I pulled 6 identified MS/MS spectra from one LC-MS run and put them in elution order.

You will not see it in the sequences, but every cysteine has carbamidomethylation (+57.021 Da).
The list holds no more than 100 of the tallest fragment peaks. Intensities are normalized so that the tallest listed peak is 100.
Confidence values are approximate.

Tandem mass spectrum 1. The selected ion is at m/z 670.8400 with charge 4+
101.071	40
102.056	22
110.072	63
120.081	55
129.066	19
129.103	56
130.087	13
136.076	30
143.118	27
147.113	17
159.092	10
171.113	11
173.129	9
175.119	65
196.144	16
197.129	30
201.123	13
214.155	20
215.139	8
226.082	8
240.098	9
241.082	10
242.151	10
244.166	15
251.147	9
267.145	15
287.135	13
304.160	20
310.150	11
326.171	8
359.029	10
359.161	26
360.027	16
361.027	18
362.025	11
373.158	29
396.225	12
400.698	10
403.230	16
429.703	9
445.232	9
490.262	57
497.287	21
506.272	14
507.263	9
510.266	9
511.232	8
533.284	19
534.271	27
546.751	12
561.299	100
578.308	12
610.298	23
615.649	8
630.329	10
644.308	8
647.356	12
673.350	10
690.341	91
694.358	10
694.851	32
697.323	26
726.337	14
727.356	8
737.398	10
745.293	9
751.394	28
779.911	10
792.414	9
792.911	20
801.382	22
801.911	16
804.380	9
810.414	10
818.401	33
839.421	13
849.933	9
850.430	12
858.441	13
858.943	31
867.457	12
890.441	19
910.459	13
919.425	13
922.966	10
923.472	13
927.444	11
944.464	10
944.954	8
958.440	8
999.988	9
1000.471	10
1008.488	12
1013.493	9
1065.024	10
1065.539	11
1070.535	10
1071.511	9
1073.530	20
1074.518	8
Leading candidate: QLTAHLQDVNRELTNQQEASVER isolated at M+1, probability 85%
Modifications: none
Calculated monoisotopic mass: 2678.3372 Da
Cleavages seen: 12 of 22
Source protein: Dynactin subunit 1 (DCTN1, Q14203)
Ion assignments: 561.30: y5, 690.34: y6, 175.12: y1, 110.07: H immonium, 490.26: y4, 101.07: a1, 818.40: y7, 694.85: b12-NH3 2+, 858.94: b15-NH3 2+, 197.13: internal-LT-H2O, 751.39: b13-NH3 2+, 534.27: b5-NH3, 801.38: y7-NH3, 102.06: E immonium, 214.16: a2, 304.16: y2, 890.44: b8-NH3, 533.28: b5-H2O, 403.23: y3, 801.91: b14-NH3 2+, 267.15: b5-H2O 2+, 923.47: b16-NH3 2+ isotope, 858.44: b15-H2O 2+, 287.14: y2-NH3, 396.23: b4-H2O, 647.36: b6-NH3, 867.46: b15 2+, 1008.49: y17 2+, 310.15: internal-TAH, 922.97: b16-NH3 2+, 400.70: y7-H2O 2+, 1065.02: y18 2+, 944.46: y16 2+, 694.36: b12-H2O 2+, 242.15: b2, 630.33: b11-NH3 2+, 445.23: b8-H2O 2+, 999.99: y17-NH3 2+, 326.17: b3-NH3, 215.14: internal-LT

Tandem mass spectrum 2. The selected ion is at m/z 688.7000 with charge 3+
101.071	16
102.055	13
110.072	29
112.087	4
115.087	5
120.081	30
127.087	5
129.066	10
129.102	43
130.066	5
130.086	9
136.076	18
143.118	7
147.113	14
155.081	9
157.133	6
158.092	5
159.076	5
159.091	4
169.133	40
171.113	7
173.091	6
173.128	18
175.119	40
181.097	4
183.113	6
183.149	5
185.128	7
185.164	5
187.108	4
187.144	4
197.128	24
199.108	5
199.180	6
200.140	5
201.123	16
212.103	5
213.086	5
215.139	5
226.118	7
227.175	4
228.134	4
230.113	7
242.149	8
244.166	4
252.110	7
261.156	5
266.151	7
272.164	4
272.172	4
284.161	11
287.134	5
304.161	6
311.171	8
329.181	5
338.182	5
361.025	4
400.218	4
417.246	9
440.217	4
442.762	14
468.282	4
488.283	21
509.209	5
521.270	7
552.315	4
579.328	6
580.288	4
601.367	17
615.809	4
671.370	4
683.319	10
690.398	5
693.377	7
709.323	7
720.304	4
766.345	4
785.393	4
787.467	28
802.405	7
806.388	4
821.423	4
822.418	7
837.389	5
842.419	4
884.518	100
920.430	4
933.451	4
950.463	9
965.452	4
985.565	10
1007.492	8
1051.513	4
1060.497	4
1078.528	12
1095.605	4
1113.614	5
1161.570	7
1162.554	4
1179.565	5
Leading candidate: GALSIHNQEGATPVSLALER isolated at M+1, probability 90%
Modifications: none
Calculated monoisotopic mass: 2062.0807 Da
Cleavages seen: 15 of 19
Source protein: A-kinase anchor protein 13 (AKAP13, Q12802)
Ion assignments: 884.52: y8, 169.13: internal-PV-CO, 175.12: y1, 110.07: H immonium, 787.47: y7, 197.13: internal-PV, 488.28: y4, 173.13: internal-LS-CO, 601.37: y5, 101.07: a2, 201.12: internal-LS, 442.76: y8 2+, 102.06: E immonium, 1078.53: b11, 284.16: internal-PVS, 985.57: y9, 129.07: b2, 155.08: internal-AT-H2O, 950.46: b9, 417.25: y3, 242.15: b3, 1007.49: b10, 311.17: b4-H2O, 252.11: internal-HN, 1161.57: b12-H2O, 230.11: internal-GAT, 185.13: internal-AL, 266.15: internal-PVS-H2O, 802.41: y15-H2O 2+, 171.11: internal-TP-CO, 157.13: internal-AL-CO, 579.33: b6, 173.09: internal-AT, 304.16: y2, 183.11: internal-LS-H2O, 1113.61: y11, 199.11: internal-TP, 158.09: y1-NH3, 338.18: b7-H2O 2+, 329.18: b4, 1179.57: b12, 212.10: internal-GAT-H2O, 287.13: y2-NH3, 509.21: internal-HNQE, 468.28: internal-PVSLA, 821.42: b8, 400.22: y3-NH3, 187.11: internal-VS, 1162.55: b12-NH3, 181.10: internal-TP-H2O, 671.37: y6-NH3, 112.09: R-NH3 immonium, 1095.61: y11-H2O

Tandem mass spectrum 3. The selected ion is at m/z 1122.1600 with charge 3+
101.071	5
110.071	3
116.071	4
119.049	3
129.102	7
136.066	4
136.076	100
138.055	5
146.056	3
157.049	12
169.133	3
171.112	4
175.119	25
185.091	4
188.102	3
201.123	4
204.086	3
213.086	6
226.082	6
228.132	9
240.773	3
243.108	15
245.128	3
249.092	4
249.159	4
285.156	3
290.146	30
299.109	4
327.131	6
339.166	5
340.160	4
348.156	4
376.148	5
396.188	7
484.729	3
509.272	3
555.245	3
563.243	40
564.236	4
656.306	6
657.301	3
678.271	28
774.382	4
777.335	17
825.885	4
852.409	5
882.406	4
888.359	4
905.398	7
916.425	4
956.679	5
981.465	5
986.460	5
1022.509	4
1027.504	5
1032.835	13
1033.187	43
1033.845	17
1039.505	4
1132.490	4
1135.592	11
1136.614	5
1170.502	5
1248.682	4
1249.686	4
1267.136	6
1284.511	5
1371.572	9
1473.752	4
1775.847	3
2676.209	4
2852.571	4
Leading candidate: QNLGLM(+15.99)TPDYYYYLNQSDTYQVDGTDDR, probability 90%
Modifications: oxidation on M6
Calculated monoisotopic mass: 3363.4514 Da
Cleavages seen: 10 of 27
Source protein: Unconventional myosin-If (MYO1F, O00160)
Ion assignments: 136.08: Y immonium, 563.24: y5, 290.15: y2, 678.27: y6, 175.12: y1, 777.34: y7, 243.11: b2, 228.13: internal-NL, 1371.57: y12, 396.19: b4-NH3, 905.40: y8, 213.09: internal-PD, 327.13: internal-YY, 226.08: b2-NH3, 656.31: b6-NH3, 986.46: b9, 101.07: a1, 376.15: internal-PDY, 339.17: b3-NH3, 888.36: y8-NH3, 171.11: internal-LG, 185.09: internal-PD-CO, 774.38: b7, 249.09: internal-M(+15.99)T, 1132.49: b10-NH3, 509.27: b5-NH3, 285.16: internal-NLG

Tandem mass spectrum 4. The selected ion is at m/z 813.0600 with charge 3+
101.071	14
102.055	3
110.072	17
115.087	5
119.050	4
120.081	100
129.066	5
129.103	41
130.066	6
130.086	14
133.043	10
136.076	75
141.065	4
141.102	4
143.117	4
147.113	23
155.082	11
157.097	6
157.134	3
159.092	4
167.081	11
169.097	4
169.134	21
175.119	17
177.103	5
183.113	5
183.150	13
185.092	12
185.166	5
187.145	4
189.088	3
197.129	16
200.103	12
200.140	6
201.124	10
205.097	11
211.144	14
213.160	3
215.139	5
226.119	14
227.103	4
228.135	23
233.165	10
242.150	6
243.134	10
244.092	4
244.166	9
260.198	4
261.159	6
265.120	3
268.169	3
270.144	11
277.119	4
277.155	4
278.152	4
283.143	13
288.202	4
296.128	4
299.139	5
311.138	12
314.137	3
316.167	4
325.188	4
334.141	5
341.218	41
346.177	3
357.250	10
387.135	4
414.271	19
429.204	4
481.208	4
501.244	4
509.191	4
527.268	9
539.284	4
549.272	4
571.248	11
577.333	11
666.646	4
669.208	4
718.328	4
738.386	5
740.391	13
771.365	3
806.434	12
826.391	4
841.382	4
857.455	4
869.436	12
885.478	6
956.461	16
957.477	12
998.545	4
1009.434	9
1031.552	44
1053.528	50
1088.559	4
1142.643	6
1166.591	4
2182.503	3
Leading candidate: LNICYTEDYVLPSEYYGPLK, probability 99%
Modifications: only the fixed ones
Calculated monoisotopic mass: 2436.1559 Da
Cleavages seen: 14 of 19
Source protein: Ras GTPase-activating protein 2 (RASA2, Q15283)
Ion assignments: 136.08: Y immonium, 1053.53: y9, 129.10: y1-H2O, 341.22: b3, 228.14: b2, 147.11: y1, 414.27: y4, 956.46: y8, 130.09: y1-NH3, 740.39: y6, 869.44: y7, 577.33: y5, 133.04: C(cam) immonium, 357.25: y3, 527.27: y9 2+, 1009.43: b8, 200.14: a2, 1166.59: y10, 481.21: internal-YYGP, 501.24: b4, 260.20: y2, 509.19: internal-YTED, 102.06: E immonium, 314.14: internal-PSE

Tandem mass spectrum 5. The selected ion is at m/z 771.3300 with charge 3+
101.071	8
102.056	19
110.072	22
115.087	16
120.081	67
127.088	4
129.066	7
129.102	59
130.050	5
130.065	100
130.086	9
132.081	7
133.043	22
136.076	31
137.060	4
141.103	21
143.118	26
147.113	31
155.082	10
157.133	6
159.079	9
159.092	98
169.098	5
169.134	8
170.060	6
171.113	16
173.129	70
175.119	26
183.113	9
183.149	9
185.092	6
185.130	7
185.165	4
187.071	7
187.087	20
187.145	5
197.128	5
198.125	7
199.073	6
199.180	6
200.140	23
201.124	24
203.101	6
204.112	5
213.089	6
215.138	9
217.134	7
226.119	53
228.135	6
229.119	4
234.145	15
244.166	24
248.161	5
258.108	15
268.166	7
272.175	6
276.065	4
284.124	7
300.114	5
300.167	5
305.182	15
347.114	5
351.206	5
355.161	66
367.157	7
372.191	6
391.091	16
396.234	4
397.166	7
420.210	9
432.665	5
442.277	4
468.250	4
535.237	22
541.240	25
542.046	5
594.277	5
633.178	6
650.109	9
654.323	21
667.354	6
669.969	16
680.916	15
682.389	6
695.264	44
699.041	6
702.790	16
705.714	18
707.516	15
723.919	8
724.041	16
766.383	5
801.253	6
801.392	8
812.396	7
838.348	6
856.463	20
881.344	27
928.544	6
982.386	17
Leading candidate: SLPQEWLWCETWCDDASK isolated at M+1, probability 85% / SLPQ(+0.98)EWLWCETWCDDASK, probability 5%
Modifications: only the fixed ones
Calculated monoisotopic mass: 2309.9722 Da
Cleavages seen: 9 of 17
Source protein: UDP-glucose:glycoprotein glucosyltransferase 1 (UGGT1, Q9NYU2)
Ion assignments under the best match: 159.09: W immonium, 173.13: a2, 355.16: internal-PQE, 129.10: y1-H2O, 695.26: y6, 147.11: y1, 881.34: y7, 541.24: internal-PQEW, 201.12: b2, 133.04: C(cam) immonium, 535.24: y5, 654.32: internal-PQEWL, 102.06: E immonium, 982.39: y8, 391.09: internal-CDD, 305.18: y3, 234.15: y2, 130.09: y1-NH3, 183.11: b2-H2O, 420.21: y4, 101.07: Q immonium, 432.67: y7-NH3 2+

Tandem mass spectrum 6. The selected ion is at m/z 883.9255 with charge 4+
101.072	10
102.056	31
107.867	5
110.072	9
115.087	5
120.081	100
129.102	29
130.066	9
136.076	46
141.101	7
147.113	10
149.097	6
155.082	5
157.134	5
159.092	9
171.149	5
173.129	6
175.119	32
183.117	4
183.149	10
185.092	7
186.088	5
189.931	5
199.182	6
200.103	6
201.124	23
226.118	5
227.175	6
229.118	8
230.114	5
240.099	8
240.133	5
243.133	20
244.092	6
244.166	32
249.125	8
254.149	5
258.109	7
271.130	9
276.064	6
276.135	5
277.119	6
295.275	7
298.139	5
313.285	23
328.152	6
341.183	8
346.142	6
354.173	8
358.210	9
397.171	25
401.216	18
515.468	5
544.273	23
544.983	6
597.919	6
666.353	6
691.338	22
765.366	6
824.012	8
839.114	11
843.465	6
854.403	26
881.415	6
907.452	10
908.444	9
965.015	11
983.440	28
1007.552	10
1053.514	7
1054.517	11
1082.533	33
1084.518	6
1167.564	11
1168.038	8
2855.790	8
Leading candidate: ANSPTM(+15.99)DKLLADSKTAQEAFESVVEYFGENPK, probability 90%
Modifications: oxidation on M6
Calculated monoisotopic mass: 3531.6715 Da
Cleavages seen: 8 of 31
Source protein: Formin-like protein 1 (FMNL1, O95466)
Ion assignments: 120.08: F immonium, 136.08: Y immonium, 244.17: y2, 102.06: E immonium, 129.10: y1-H2O, 983.44: y8, 854.40: y7, 544.27: y5, 691.34: y6, 1167.56: b22-H2O 2+, 147.11: y1, 101.07: Q immonium, 358.21: y3, 341.18: y3-NH3, 1168.04: b22-NH3 2+, 346.14: internal-PTM(+15.99), 186.09: b2

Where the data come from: This one is from Homo sapiens. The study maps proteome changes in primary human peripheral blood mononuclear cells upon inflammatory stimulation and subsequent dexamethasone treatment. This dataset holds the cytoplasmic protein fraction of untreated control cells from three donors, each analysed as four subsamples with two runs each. The proteins had been digested by trypsin. Dissociation method: HCD.